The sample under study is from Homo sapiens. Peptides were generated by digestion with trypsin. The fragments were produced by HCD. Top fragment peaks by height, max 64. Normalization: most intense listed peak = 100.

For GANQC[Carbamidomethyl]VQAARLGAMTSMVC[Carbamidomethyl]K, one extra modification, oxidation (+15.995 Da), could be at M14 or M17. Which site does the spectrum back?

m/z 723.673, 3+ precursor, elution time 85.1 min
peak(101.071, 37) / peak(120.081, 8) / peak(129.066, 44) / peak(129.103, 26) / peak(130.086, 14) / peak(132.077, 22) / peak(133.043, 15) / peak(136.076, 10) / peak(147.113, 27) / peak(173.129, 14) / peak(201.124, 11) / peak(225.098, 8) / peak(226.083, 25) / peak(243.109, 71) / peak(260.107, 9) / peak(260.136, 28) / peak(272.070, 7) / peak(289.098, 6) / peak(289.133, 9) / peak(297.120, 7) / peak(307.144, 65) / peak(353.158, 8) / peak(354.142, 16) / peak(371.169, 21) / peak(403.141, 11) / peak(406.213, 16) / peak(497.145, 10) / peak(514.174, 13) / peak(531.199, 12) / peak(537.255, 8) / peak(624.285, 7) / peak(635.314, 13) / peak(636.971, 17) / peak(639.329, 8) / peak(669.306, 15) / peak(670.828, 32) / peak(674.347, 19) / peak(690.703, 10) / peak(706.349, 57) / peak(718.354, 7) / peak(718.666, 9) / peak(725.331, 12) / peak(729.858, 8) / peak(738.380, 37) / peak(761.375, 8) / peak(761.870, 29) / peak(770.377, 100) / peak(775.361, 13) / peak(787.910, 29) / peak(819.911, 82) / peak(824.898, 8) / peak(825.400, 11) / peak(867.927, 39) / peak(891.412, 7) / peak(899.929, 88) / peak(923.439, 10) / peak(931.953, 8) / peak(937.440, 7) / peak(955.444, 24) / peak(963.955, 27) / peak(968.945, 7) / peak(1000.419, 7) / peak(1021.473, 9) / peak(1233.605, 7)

It sits on M14: GANQC[Carbamidomethyl]VQAARLGAM[Oxidation]TSMVC[Carbamidomethyl]K. Fits M14, not M17: y4 at 537.255, y5 at 624.285 and y6 at 725.331.

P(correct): 0.99
Marked peaks: y14^2 (770.377) | y16^2 (899.929) | y15^2 (819.911) | b3 (243.109) | y2 (307.144) | y13^2 (706.349) | b2 (129.066) | y16-CH4SO^2 (867.927) | y14-CH4SO^2 (738.380) | a2 (101.071) | y12^2 (670.828) | y15-CH4SO^2 (787.910) | y14-NH3^2 (761.870) | y1 (147.113) | y17^2 (963.955) | y1-H2O (129.103) | b3-NH3 (226.083) | y17-NH3^2 (955.444) | b4 (371.169) | y13-CH4SO^2 (674.347) | y3 (406.213) | b4-NH3 (354.142) | Imm-C(cam) (133.043) | y1-NH3 (130.086) | y11^2 (635.314) | b5-NH3 (514.174) | y6 (725.331) | b5 (531.199) | int. NQC[Carbamidomethyl] (403.141) | y2-H2O (289.133) | int. C[Carbamidomethyl]V (260.107) | y14-H2O^2 (761.375) | b4-H2O (353.158) | b3-H2O (225.098) | y4 (537.255) | y17-CH4SO^2 (931.953) | y9 (1000.419) | y16-NH3^2 (891.412) | y5 (624.285) | int. QC[Carbamidomethyl] (289.098)